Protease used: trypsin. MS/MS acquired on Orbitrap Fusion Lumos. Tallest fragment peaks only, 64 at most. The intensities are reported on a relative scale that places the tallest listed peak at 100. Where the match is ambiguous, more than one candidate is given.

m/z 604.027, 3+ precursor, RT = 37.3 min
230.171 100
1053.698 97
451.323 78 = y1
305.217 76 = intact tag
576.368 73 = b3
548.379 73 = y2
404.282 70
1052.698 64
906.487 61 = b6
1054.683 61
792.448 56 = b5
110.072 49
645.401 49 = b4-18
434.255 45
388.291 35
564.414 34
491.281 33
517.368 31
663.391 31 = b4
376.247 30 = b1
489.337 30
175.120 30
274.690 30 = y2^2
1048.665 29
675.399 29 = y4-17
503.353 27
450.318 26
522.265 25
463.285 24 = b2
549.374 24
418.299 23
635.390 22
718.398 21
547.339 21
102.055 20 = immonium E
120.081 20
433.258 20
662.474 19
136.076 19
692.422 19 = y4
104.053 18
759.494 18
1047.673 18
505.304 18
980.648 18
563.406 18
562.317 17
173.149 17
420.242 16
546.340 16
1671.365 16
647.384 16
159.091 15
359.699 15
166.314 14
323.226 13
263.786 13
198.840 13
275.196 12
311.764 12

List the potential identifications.
(tmtpro)-ASLSENVLGSPK(tmtpro)
Estimated probability: 99%

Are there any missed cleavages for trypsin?
It has none.

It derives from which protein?
CMP-sialic acid transporter (Slc35a1, Q61420), residues 75 to 86.